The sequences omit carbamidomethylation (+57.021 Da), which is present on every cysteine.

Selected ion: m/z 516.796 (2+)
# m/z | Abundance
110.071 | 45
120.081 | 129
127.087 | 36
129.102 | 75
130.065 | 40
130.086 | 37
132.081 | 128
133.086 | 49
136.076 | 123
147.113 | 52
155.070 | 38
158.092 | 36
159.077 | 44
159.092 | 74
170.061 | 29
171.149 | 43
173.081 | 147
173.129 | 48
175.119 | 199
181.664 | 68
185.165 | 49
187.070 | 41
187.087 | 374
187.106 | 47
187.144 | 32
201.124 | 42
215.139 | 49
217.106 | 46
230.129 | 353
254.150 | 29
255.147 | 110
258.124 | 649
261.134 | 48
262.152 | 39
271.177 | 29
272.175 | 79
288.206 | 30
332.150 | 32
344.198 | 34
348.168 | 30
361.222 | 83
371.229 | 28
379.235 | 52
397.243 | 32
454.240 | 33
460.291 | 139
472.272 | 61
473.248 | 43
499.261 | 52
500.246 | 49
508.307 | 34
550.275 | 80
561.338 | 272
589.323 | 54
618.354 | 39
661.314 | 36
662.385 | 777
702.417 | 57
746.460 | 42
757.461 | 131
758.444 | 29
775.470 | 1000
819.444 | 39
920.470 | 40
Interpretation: AWLTTVVSR
Confidence in the match: 99%
Runners-up: nothing close
Molecular formula: C47H77N13O13; Bond coverage: 7 of 8; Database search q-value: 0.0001; Protein match: ECF RNA polymerase sigma factor SigJ (sigJ, L0TCG5); Location: 50-58; Measured neutral mass: 1031.577 Da; Order taken from the database: A1-W2
Labelled peaks:
- 158.09: y1-NH3
- 159.09: imm W
- 173.13: int TV-CO
- 175.12: y1
- 187.14: int LT-CO
- 201.12: int TV
- 215.14: int LT
- 230.13: a2
- 258.12: b2
- 262.15: y2
- 344.20: y3-NH3
- 361.22: y3
- 379.24: y7-H2O++
- 460.29: y4
- 472.27: y8-H2O++
- 561.34: y5
- 662.39: y6
- 757.46: y7-H2O
- 758.44: y7-NH3
- 775.47: y7

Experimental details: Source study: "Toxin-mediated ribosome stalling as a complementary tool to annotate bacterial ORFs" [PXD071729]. The sample was taken from Mycobacterium tuberculosis H37Rv. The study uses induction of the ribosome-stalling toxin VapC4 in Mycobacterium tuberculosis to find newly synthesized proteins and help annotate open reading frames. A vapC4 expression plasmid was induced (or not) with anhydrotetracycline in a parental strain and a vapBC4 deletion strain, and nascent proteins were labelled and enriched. Digestion protease: trypsin. Spectra from Orbitrap Eclipse.